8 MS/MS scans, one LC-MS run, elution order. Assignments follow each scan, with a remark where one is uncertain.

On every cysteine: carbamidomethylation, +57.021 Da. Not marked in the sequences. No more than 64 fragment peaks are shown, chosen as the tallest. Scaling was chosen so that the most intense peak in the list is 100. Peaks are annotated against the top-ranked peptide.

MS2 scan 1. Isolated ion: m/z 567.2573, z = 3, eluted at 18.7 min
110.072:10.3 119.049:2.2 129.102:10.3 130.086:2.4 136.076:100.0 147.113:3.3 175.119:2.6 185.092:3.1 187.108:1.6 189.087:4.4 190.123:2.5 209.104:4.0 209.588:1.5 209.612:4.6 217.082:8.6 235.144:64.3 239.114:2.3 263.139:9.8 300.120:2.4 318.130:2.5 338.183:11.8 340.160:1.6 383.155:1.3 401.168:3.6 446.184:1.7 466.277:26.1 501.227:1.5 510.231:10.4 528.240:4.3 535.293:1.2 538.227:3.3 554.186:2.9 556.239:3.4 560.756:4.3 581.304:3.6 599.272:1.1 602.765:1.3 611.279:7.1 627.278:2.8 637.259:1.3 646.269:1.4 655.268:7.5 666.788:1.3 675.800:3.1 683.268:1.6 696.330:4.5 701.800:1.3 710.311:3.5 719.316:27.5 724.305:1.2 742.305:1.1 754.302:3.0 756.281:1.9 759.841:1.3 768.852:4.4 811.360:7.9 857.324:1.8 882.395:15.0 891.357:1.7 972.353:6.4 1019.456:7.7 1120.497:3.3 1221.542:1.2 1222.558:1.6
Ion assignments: 147.113 y1 | 466.277 y3 | 581.304 y4 | 696.330 y5 | 811.360 y6 | 882.395 y7 | 1019.456 y8 | 510.231 y8^2 | 1120.497 y9 | 560.756 y9^2 | 1221.542 y10 | 611.279 y10^2 | 675.800 y11^2 | 719.316 y12^2 | 768.852 y13^2 | 263.139 b2 | 129.102 y1-18 | 130.086 y1-17 | 340.160 y5-17^2 | 501.227 y8-18^2 | 602.765 y10-17^2 | 666.788 y11-18^2 | 710.311 y12-18^2 | 759.841 y13-18^2 | 235.144 a2 | 187.108 int VS | 189.087 int SE-28 | 209.104 int HA | 217.082 int SE | 239.114 int TH | 300.120 int SET-18 | 318.130 int SET | 110.072 H immonium | 136.076 Y immonium
Proposed sequence: YVSETTHADN(deam)DYRK
How sure: 99%
Alternatives: -
Mods: deamidation on N10; Precursor error: +0.9 ppm; Residues whose order the peaks leave open: Y12-R13

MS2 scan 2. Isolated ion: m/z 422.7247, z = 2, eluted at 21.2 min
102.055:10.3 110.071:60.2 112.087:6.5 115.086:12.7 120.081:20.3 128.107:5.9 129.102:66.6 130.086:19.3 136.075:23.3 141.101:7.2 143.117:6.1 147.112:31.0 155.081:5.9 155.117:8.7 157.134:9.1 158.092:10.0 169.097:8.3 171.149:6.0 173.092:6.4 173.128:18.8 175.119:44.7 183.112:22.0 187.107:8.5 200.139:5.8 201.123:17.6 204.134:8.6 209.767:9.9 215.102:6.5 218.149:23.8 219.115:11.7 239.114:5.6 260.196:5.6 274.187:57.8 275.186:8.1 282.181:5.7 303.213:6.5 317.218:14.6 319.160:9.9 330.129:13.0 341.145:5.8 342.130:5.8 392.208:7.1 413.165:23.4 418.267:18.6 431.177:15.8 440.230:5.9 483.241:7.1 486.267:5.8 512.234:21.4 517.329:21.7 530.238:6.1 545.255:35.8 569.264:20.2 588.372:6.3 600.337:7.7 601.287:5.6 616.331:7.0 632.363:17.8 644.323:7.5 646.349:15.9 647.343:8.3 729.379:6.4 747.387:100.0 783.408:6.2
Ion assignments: 147.112 y1 | 204.134 y2 | 319.160 y3 | 545.255 y5 | 644.323 y6 | 201.123 b2 | 129.102 y1-18 | 130.086 y1-17 | 187.107 y2-17 | 431.177 y4-17 | 183.112 b2-18 | 282.181 b3-18 | 173.128 a2 | 102.055 E immonium
Proposed sequence: VTVPEN(deam)GK
How sure: 98%
Alternatives: -
Mods: deamidation on N6; Precursor error: +1.2 ppm; Residues whose order the peaks leave open: V1-T2, P4-E5

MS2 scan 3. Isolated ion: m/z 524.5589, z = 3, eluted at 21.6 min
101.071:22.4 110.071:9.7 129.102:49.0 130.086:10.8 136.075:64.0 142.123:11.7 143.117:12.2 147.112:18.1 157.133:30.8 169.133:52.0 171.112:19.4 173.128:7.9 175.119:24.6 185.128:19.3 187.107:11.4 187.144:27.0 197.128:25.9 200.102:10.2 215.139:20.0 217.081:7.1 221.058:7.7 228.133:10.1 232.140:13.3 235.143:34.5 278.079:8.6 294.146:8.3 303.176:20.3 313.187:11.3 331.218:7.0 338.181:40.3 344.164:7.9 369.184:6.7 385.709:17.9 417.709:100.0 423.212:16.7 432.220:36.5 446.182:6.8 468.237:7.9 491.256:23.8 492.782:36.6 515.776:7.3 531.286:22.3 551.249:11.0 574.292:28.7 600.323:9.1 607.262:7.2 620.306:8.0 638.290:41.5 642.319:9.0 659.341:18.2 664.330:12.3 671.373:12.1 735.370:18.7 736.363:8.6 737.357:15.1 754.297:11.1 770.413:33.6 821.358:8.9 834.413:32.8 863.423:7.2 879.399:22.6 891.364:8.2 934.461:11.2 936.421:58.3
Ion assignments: 175.119 y1 | 338.181 y2 | 754.297 y6 | 891.364 y7 | 446.182 y7^2 | 235.143 a2 | 110.071 H immonium | 136.075 Y immonium
Proposed sequence: YVSETTHADN(deam)DYR
How sure: 40%
Alternatives: -

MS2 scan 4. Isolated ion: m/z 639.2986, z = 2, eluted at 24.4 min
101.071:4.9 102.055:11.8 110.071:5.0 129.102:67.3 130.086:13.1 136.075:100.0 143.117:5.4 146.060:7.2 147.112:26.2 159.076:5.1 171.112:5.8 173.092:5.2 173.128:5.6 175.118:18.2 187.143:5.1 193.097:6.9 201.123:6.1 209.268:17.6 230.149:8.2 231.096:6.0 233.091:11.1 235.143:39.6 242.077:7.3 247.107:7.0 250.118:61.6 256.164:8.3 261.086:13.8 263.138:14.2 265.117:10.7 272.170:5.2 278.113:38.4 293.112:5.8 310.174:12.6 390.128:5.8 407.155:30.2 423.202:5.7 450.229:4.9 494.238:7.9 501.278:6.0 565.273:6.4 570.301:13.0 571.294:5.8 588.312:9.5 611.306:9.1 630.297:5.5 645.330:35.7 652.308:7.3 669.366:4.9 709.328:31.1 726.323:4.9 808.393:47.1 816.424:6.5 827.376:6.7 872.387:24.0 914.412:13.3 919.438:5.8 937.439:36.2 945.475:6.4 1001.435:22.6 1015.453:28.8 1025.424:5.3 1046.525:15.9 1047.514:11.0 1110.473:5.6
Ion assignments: 147.112 y1 | 310.174 y2 | 611.306 y5 | 726.323 y6 | 827.376 y7 | 914.412 y8 | 1015.453 y9 | 263.138 b2 | 129.102 y1-18 | 130.086 y1-17 | 235.143 a2 | 630.297 prec-18^2 | 102.055 E immonium | 136.075 Y immonium
Proposed sequence: VYTSTN(deam)TAEYK
How sure: 98%
Alternatives: -
Mods: deamidation on N6; Precursor error: +0.3 ppm; Residues whose order the peaks leave open: V1-Y2, T7-E9

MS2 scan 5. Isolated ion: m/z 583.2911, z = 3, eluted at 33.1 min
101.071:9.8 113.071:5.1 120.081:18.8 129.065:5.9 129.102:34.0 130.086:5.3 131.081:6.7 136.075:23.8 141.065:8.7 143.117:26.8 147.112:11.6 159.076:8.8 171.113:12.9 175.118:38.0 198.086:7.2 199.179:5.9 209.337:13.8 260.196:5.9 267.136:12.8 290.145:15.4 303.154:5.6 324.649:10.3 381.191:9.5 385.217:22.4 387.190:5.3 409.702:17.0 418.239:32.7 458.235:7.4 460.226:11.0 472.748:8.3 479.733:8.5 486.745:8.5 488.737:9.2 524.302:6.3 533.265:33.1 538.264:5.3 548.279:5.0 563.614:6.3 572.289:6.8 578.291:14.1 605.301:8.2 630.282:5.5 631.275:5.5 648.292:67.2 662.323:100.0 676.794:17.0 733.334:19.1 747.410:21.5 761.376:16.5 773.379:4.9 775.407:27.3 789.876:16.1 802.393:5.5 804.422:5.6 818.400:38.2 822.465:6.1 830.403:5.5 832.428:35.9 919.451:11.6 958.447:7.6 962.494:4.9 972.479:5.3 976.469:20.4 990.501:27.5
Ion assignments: -
Proposed sequence: no confident match

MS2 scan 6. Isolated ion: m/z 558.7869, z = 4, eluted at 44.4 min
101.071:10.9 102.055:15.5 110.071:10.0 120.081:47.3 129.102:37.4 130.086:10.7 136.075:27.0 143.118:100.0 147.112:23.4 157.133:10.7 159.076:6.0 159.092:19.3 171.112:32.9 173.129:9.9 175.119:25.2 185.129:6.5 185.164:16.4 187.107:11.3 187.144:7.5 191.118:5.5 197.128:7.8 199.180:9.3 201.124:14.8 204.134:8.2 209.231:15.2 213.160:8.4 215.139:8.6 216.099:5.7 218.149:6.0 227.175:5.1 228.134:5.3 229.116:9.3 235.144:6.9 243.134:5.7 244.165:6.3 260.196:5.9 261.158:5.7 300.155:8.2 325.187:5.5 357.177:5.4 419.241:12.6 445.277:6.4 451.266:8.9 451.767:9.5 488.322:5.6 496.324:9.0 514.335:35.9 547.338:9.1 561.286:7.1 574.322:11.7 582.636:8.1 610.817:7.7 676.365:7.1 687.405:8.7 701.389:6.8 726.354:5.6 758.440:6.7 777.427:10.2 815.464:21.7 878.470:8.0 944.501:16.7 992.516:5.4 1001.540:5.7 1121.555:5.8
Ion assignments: 175.119 y1 | 419.241 y3 | 547.338 y4 | 777.427 y6 | 878.470 y7 | 992.516 y8 | 1121.555 y9 | 561.286 y9^2 | 610.817 y10^2 | 582.636 y14^3 | 171.112 b2 | 143.118 a2 | 101.071 Q immonium | 102.055 E immonium | 110.071 H immonium | 120.081 F immonium | 159.092 W immonium
Proposed sequence: GIWEHQFLVQ(deam)NTTEKPFR at M+1
How sure: 90%
Alternatives: -
Mods: deamidation on Q10; Residues whose order the peaks leave open: G1-I2, W3-E4, H5-L8, T13-E14, P16-F17

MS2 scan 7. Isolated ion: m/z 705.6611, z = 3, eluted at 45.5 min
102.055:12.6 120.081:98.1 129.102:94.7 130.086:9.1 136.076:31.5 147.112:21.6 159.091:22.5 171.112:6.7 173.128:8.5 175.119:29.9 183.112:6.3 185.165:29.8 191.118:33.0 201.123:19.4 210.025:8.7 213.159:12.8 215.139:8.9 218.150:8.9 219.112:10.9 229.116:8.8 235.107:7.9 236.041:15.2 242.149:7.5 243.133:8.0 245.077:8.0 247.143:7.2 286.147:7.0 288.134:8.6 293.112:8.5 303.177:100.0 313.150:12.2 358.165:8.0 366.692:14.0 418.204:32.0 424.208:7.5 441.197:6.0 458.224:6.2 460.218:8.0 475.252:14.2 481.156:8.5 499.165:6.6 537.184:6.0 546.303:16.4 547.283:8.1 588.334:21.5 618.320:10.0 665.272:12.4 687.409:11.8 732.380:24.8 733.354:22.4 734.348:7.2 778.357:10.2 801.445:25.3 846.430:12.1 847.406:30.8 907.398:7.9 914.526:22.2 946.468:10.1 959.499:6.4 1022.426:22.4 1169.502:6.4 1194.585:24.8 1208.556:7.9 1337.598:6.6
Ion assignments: 175.119 y1 | 303.177 y2 | 418.204 y3 | 546.303 y4 | 732.380 y5 | 366.692 y5^2 | 847.406 y6 | 424.208 y6^2 | 946.468 y7 | 547.283 y8^2 | 1208.556 y9 | 1337.598 y10 | 665.272 b5 | 778.357 b6 | 907.398 b7 | 1022.426 b8 | 1169.502 b9 | 286.147 y2-17 | 201.123 int DI-28 | 215.139 int IE-28 | 229.116 int DI | 243.133 int IE | 245.077 int ED | 247.143 int FV | 293.112 int YE | 537.184 int YEED | 102.055 E immonium | 120.081 F immonium | 136.076 Y immonium | 159.091 W immonium
Proposed sequence: KYEEDIEDFVDWKN(deam)QR
How sure: 98%
Alternatives: -
Mods: deamidation on N14; Precursor error: +1.0 ppm; Residues whose order the peaks leave open: K1-D5

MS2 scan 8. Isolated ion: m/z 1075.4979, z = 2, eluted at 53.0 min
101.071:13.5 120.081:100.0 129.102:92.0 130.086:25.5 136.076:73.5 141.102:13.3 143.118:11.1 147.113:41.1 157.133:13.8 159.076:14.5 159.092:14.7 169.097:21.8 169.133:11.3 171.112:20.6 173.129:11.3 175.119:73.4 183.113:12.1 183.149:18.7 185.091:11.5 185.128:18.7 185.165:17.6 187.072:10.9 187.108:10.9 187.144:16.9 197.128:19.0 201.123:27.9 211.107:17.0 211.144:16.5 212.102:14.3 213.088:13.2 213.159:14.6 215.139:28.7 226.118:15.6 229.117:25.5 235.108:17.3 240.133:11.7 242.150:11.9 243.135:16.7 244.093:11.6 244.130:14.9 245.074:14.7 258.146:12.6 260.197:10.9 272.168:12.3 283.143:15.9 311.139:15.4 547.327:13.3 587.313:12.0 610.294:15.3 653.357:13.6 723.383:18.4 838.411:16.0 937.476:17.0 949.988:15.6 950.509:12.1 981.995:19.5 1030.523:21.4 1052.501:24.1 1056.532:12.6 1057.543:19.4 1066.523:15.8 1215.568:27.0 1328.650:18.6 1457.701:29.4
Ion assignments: 175.119 y1 | 610.294 y5 | 723.383 y6 | 838.411 y7 | 937.476 y8 | 1052.501 y9 | 1215.568 y10 | 1328.650 y11 | 1457.701 y12 | 245.074 b2 | 120.081 F immonium | 136.076 Y immonium
Proposed sequence: EDFSNVQ(deam)LYDVDIASNYR at M+1
How sure: 55%
Alternatives: EDFSNVQLYDVDIASNYR at M+2 (20%); EDFSN(deam)VQLYDVDIASNYR at M+1 (15%)

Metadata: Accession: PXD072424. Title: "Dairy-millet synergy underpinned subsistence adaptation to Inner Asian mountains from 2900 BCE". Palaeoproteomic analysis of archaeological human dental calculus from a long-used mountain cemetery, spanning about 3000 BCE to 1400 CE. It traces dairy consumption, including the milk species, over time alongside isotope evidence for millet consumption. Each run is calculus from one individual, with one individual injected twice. Dental calculus (5–10 mg) demineralized in 0.5 M EDTA, lysed in SDS/DTT buffer, FASP with urea washes, iodoacetamide alkylation, overnight trypsin digestion, C18 StageTip cleanup; label-free LC-MS/MS on a Q Exactive HF-X. Experimental condition: organism: Homo sapiens; material: dental calculus; extract: EDTA demineralization, FASP tryptic digest. Cleavage enzyme: trypsin.